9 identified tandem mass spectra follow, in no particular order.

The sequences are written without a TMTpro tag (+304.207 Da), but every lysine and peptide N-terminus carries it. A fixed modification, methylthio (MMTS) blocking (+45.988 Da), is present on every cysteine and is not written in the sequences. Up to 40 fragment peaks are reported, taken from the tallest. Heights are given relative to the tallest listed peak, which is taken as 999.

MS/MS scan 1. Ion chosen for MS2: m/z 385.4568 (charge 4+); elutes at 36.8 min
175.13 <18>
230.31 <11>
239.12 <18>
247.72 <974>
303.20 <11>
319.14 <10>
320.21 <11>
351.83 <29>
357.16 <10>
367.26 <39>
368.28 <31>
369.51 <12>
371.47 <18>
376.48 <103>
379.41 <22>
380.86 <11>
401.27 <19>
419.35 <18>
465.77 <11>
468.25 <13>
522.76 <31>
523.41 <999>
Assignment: YPHVEDYRR
ID confidence: almost certain
Intensity explained: 83%
Cleavages seen: 2 of 8
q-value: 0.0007
Ion assignments:
- b_6 2+, 523.41
- y_3 2+, 247.72
- b_3 2+, 351.83

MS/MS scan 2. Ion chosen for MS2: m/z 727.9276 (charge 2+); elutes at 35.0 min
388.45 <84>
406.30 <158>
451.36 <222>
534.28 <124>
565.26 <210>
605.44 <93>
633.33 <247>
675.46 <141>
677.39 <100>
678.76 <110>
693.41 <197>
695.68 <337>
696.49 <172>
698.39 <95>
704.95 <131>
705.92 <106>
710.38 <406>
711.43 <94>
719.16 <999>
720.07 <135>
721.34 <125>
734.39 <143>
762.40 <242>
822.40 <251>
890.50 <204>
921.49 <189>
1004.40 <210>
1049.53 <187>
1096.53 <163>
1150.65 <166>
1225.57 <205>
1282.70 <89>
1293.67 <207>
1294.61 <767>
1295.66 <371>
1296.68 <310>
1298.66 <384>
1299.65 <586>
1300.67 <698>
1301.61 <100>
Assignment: TQVEQNK
ID confidence: almost certain
Intensity explained: 39%
Cleavages seen: 6 of 6
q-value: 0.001
Ion assignments:
- precursor-H2O 2+, 719.16
- y_4, 822.40
- b_3, 633.33
- b_4, 762.40
- y_1, 451.36
- b_6, 1004.40
- y_2, 565.26
- b_5, 890.50
- y_3, 693.41
- y_5, 921.49
- y_6, 1049.53
- b_1, 406.30
- a_4, 734.39
- y_3-H2O, 675.46
- b_2, 534.28
- a_3, 605.44

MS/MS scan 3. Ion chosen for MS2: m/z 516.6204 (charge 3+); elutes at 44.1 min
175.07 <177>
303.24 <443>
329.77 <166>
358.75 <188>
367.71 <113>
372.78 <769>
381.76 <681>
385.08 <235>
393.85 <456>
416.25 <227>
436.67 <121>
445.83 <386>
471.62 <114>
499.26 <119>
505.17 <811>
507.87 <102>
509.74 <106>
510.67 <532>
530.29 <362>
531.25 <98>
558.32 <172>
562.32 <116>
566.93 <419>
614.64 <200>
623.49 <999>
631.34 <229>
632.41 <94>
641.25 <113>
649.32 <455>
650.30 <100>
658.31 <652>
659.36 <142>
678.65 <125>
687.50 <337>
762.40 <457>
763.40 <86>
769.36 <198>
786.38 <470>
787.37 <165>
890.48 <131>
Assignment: AADSLQQNLQR
ID confidence: almost certain
Intensity explained: 81%
Cleavages seen: 8 of 10
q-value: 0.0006
Ion assignments:
- b_9 2+, 623.49
- b_5-H2O 2+, 372.78
- b_5 2+, 381.76
- y_5, 658.31
- precursor-H2O 3+, 510.67
- y_6, 786.38
- b_5, 762.40
- y_6 2+, 393.85
- b_4, 649.32
- y_2, 303.24
- b_8 2+, 566.93
- b_6 2+, 445.83
- y_4, 530.29
- b_10 2+, 687.50
- b_4-H2O, 631.34
- y_3, 416.25
- y_6-NH3, 769.36
- y_1, 175.07
- y_5 2+, 329.77
- y_6 M+1, 787.37
- y_5 M+1, 659.36
- b_6, 890.48
- b_6-H2O 2+, 436.67
- b_3, 562.32
- b_7 2+, 509.74
- b_4 M+1, 650.30
- y_4 M+1, 531.25
- b_4-H2O M+1, 632.41
- b_5 M+1, 763.40

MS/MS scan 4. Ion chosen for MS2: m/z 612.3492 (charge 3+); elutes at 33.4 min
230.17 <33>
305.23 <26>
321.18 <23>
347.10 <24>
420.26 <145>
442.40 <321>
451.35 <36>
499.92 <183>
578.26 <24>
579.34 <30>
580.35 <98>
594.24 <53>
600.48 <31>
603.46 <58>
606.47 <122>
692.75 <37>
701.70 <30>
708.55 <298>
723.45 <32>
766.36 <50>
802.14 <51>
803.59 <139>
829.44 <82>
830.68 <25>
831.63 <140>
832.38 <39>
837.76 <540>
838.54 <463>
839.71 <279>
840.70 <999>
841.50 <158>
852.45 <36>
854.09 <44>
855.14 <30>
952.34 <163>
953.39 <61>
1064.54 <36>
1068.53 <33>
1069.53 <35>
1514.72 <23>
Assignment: DGTGSDDKK
ID confidence: almost certain
Intensity explained: 38%
Cleavages seen: 5 of 8
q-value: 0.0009
Ion assignments:
- b_6, 837.76
- y_2 2+, 442.40
- y_8 2+, 708.55
- y_3 2+, 499.92
- b_7, 952.34
- b_1, 420.26
- precursor-H2O 3+, 606.47
- b_7 M+1, 953.39
- b_8 2+, 692.75
- y_1, 451.35
- b_3, 578.26

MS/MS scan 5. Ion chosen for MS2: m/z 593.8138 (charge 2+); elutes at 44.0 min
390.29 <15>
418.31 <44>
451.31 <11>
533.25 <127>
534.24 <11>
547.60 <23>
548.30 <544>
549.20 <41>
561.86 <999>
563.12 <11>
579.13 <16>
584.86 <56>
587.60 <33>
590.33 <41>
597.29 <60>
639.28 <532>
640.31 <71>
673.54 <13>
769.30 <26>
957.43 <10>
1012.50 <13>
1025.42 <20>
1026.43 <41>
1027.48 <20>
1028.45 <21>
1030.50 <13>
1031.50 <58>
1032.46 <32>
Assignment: IGDFGM[Oxidation]AR
ID confidence: highly likely
Intensity explained: 9%
Cleavages seen: 3 of 7
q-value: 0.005
Ion assignments:
- y_5, 597.29
- precursor-H2O 2+, 584.86
- b_1, 418.31
- b_3, 590.33
- y_7, 769.30
- a_1, 390.29
- b_7, 1012.50

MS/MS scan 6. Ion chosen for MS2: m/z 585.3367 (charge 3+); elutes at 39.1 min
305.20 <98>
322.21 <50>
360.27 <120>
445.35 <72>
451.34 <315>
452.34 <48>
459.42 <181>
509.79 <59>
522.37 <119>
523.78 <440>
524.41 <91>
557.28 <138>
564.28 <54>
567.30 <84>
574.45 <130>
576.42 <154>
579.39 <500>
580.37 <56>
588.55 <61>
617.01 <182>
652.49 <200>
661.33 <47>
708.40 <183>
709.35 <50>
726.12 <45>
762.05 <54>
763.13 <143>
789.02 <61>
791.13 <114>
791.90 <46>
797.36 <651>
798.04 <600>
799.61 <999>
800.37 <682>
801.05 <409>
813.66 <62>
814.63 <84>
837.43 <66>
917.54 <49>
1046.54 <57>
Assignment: REEVVEEGAK
ID confidence: almost certain
Intensity explained: 35%
Cleavages seen: 6 of 9
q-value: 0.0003
Ion assignments:
- y_3, 579.39
- b_6 2+, 523.78
- y_1, 451.34
- b_9 2+, 652.49
- y_4, 708.40
- b_8 2+, 617.01
- b_5 2+, 459.42
- b_3 2+, 360.27
- y_2, 522.37
- y_5, 837.43
- b_7 2+, 588.55
- b_6, 1046.54
- y_3 M+1, 580.37
- y_4 M+1, 709.35
- b_5, 917.54
- y_1 M+1, 452.34

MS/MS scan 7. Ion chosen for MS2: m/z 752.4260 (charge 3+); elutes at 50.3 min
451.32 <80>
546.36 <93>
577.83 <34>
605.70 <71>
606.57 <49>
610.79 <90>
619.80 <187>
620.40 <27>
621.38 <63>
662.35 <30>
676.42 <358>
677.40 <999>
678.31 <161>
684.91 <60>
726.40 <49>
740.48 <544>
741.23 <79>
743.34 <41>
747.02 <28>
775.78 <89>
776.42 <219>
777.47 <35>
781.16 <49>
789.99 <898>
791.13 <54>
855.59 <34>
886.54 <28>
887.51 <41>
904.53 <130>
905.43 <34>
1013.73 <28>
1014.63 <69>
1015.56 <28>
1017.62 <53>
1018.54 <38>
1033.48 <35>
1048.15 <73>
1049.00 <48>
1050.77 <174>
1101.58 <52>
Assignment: GLAPNQESHLQVPEK
ID confidence: almost certain
Intensity explained: 81%
Cleavages seen: 8 of 14
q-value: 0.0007
Ion assignments:
- y_3, 677.40
- b_12 2+, 789.99
- b_11 2+, 740.48
- b_10 2+, 676.42
- y_4, 776.42
- b_9 2+, 619.80
- y_3 M+1, 678.31
- y_5, 904.53
- b_3, 546.36
- b_9-H2O 2+, 610.79
- y_1, 451.32
- b_7, 1014.63
- y_8 2+, 621.38
- y_6, 1017.62
- b_8, 1101.58
- y_5-NH3, 887.51
- y_6 M+1, 1018.54
- y_4 M+1, 777.47
- y_12 2+, 855.59
- y_5 M+1, 905.43
- y_7 2+, 577.83
- b_7 M+1, 1015.56
- y_5-H2O, 886.54

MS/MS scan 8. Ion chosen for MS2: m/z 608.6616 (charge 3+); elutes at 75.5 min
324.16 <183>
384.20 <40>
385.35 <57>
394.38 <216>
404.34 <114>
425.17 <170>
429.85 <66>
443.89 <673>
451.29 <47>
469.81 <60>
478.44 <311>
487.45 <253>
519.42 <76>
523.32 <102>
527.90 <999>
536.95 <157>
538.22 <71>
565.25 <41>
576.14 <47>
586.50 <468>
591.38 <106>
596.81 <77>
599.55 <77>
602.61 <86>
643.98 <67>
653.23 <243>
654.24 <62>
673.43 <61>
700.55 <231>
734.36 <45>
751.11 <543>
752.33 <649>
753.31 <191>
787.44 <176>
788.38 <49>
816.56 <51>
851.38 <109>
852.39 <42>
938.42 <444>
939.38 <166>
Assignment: VPTANVSVVDLTCR
ID confidence: almost certain
Intensity explained: 90%
Cleavages seen: 10 of 13
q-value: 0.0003
Ion assignments:
- b_8-H2O 2+, 527.90
- b_6 2+, 443.89
- y_6, 752.33
- b_12 2+, 751.11
- b_9 2+, 586.50
- y_8, 938.42
- b_7-H2O 2+, 478.44
- b_7 2+, 487.45
- y_5, 653.23
- b_11 2+, 700.55
- b_5 2+, 394.38
- y_6 M+1, 753.31
- y_2, 324.16
- b_5, 787.44
- y_3, 425.17
- y_8 M+1, 939.38
- b_8 2+, 536.95
- b_1, 404.34
- y_7, 851.38
- y_9 2+, 519.42
- y_4, 538.22
- b_10 2+, 643.98
- y_5 M+1, 654.24
- b_4, 673.43
- y_8 2+, 469.81
- b_13-H2O 2+, 816.56
- b_5 M+1, 788.38
- y_6-H2O, 734.36
- y_7 M+1, 852.39

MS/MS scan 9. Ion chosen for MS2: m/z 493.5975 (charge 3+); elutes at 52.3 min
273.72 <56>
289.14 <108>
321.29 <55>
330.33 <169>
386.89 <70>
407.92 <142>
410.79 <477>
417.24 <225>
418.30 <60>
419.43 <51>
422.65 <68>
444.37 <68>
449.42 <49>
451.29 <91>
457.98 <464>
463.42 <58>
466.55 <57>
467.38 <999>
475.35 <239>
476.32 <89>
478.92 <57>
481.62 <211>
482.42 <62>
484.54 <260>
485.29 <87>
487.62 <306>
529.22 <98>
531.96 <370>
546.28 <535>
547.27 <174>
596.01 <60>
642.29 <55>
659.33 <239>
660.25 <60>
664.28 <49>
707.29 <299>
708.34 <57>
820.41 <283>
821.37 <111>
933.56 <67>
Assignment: EASDLLEQNR
ID confidence: almost certain
Intensity explained: 68%
Cleavages seen: 6 of 9
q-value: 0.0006
Ion assignments:
- b_6 2+, 467.38
- y_4, 546.28
- b_5 2+, 410.79
- b_7 2+, 531.96
- b_4, 707.29
- b_5, 820.41
- y_5, 659.33
- y_3, 417.24
- y_4 M+1, 547.27
- y_5 2+, 330.33
- b_5 M+1, 821.37
- y_2, 289.14
- y_4-NH3, 529.22
- y_6 2+, 386.89
- y_7 2+, 444.37
- b_6, 933.56
- y_3 M+1, 418.30
- b_8 2+, 596.01
- y_5 M+1, 660.25
- b_4 M+1, 708.34
- y_8-H2O 2+, 478.92
- y_4 2+, 273.72
- y_5-H2O 2+, 321.29
- y_5-NH3, 642.29

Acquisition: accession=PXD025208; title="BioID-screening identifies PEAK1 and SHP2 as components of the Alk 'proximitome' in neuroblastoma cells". Sampled organism(s): Homo sapiens. Sample details: strain: neuroblastoma cell line expressing inducible ALK-BirA*; material: cells; extract: streptavidin pull-down of biotinylated proteins. Proteolysis: trypsin. Mass spectrometer Orbitrap Fusion Lumos, fragmentation CID. Fragments were measured at unit resolution, so match them within 0.5 m/z.